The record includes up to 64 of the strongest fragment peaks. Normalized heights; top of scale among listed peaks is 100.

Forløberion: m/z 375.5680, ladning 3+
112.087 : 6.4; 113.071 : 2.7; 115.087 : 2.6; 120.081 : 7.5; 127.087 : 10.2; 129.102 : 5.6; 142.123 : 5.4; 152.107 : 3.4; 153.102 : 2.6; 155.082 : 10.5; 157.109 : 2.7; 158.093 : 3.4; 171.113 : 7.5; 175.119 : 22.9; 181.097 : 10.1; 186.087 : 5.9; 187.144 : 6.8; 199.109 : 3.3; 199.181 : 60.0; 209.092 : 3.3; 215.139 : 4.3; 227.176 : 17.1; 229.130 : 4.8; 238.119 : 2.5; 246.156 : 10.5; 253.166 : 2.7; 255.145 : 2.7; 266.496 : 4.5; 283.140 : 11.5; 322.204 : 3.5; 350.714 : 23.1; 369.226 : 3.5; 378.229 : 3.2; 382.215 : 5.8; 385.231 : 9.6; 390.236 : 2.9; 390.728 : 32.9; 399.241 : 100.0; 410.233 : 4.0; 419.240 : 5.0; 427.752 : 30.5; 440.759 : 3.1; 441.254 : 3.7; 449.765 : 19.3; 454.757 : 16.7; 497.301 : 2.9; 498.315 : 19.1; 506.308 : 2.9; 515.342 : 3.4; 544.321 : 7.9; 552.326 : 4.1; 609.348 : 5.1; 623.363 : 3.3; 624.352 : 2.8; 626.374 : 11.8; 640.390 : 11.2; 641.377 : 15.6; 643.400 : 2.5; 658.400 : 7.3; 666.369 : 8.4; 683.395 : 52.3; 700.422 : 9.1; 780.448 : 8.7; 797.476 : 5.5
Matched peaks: y1 (175.12), y2 (246.16), y4 (515.34), y5 (643.40), y5(2+) (322.20), y6 (700.42), y6(2+) (350.71), y7 (797.48), y7(2+) (399.24), y7(3+) (266.50), y8(2+) (449.77), y9(2+) (506.31), b2 (227.18), y1-H2O (157.11), y1-NH3 (158.09), y2-NH3 (229.13), y3-NH3 (385.23), y4-NH3 (498.32), y5-NH3 (626.37), y6-NH3 (683.40), y7-NH3 (780.45), y7-NH3(2+) (390.73), y8-H2O(2+) (440.76), y8-NH3(2+) (441.25), y9-H2O(2+) (497.30), a2 (199.18), int. PG-CO (127.09), int. PG (155.08), int. TP-CO (171.11), int. TP-H2O (181.10), int. GQ (186.09), int. LT-CO (187.14), int. TP (199.11), int. LT (215.14), int. PGQ (283.14), int. PGQLR (552.33), int. PGQLRA (623.36), imm. R-NH3 (112.09)
Top hit: LLTPGQLRAR
Reliability: 99%
Molecular formula: C49H89N17O13; Precursor error: -0.4 ppm; Bonds covered: 8 of 9; Measured neutral mass: 1123.682 Da; Order not fixed by the main ion series: L7-R8

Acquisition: Recorded for this sample: run type: standard. The experiment used HCD for fragmentation. Source: synthetic peptides.